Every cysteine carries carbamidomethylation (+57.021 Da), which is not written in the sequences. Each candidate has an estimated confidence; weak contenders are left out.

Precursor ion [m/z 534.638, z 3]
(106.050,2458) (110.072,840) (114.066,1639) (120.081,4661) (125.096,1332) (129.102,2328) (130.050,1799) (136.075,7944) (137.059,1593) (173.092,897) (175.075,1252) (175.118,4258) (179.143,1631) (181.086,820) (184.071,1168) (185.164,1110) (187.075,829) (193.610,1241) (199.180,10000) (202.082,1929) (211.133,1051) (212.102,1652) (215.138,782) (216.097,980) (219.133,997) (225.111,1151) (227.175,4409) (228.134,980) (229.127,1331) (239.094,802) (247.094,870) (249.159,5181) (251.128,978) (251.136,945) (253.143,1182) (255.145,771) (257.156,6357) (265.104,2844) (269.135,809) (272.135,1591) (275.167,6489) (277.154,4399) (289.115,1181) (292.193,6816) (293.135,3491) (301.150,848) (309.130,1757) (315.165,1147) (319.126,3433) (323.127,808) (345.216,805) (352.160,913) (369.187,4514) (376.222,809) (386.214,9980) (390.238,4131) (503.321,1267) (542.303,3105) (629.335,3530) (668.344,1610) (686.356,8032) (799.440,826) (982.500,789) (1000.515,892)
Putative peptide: LIYLVSNLGSGVPNR
Posterior probability: 99%
Not ruled out: nothing close
PTMs: none
Matched intensity: 55%
Backbone bonds with an ion: 10 of 14
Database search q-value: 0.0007
Neutral mass: 1600.892 Da
Order not shown by the fragments: S6-N7, G11-V12, P13-N14
Peak labels: 136.08 imm Y; 175.12 y1; 184.07 int(SN-H2O); 193.61 y3++; 199.18 a2; 202.08 int(SN); 212.10 int(PN); 227.18 b2; 228.13 int(NL); 249.16 int(IY-CO); 272.14 y2-NH3; 277.15 int(IY); 301.15 int(VSN); 315.17 int(SNL); 369.19 y3-NH3; 376.22 int(YLV); 386.21 y3; 390.24 b3; 503.32 b4; 542.30 y5; 629.34 y6; 668.34 y7-H2O; 686.36 y7; 799.44 y8; 982.50 y10-H2O; 1000.52 y10

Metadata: The sample originates from Rattus norvegicus. Sample details: method: nanoLC-MS/MS, data-dependent acquisition, label-free. Digestion: trypsin.